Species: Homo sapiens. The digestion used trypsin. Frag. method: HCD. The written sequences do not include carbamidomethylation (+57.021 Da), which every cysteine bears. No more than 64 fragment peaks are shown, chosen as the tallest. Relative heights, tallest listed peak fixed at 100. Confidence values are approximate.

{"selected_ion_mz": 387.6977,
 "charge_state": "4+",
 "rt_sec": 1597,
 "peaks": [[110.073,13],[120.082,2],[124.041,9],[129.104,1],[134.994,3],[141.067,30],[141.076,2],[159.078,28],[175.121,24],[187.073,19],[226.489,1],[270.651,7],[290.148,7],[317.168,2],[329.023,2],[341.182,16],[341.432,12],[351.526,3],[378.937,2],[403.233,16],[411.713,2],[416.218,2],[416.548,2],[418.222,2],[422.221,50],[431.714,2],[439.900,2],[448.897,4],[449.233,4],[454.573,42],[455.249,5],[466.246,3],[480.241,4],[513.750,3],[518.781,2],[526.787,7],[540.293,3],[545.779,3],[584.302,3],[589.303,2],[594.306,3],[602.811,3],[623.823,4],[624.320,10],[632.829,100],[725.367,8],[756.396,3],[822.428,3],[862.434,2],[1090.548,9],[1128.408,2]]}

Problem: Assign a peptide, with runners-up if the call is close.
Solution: GEPPDRAVGEHIDR (0.99)

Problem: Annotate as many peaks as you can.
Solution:
110.07 → immonium H
159.08 → a2
175.12 → y1
187.07 → b2
270.65 → y4^2
290.15 → y2
341.18 → y12^4
341.43 → y12^4 M+1
351.53 → y9^3
403.23 → y3
411.71 → b8^2
422.22 → y11^3
431.71 → b9-NH3^2
454.57 → y12^3
466.25 → int PPDR
526.79 → y9^2
540.29 → y4
584.30 → y10^2
623.82 → y11-H2O^2
624.32 → y11-NH3^2
632.83 → y11^2